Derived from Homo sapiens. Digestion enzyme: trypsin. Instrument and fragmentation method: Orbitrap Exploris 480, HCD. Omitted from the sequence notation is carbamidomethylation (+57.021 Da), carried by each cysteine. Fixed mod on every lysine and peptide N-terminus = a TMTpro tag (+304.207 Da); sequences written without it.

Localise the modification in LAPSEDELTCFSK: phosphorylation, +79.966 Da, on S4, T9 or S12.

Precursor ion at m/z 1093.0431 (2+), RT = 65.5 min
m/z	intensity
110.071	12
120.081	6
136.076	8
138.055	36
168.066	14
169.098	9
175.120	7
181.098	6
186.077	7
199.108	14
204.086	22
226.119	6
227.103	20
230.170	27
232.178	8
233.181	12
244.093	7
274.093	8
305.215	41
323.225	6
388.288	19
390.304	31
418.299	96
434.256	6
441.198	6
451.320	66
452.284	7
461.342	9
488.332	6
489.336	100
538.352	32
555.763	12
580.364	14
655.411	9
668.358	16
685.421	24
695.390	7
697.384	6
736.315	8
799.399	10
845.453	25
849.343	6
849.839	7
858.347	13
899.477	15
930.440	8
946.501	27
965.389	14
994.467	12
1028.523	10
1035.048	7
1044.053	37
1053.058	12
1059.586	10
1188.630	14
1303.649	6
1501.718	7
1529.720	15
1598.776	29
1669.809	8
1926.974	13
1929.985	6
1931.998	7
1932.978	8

S4, not T9, is consistent with y5 at 946.501, y6 at 1059.586 and y7 at 1188.630. Evidence: y2 at 538.352, y4 at 845.453 and y5 at 946.501. Fits S4. Does not fit S12. The modification is located at S4, i.e. LAPS(ph)EDELTCFSK.

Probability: 99%
Explained peaks: 451.320 y1, 538.352 y2, 685.421 y3, 845.453 y4, 946.501 y5, 1059.586 y6, 1188.630 y7, 1303.649 y8, 418.299 b1, 489.336 b2, 1501.718 y10-H3PO4, 1598.776 y11-H3PO4, 1669.809 y12-H3PO4, 655.411 b4-H3PO4, 899.477 b6-H3PO4, 1028.523 b7-H3PO4, 390.304 a1, 461.342 a2, 1044.053 precursor-H3PO4^2, 169.098 int. AP, 120.081 imm F, 305.215 whole tag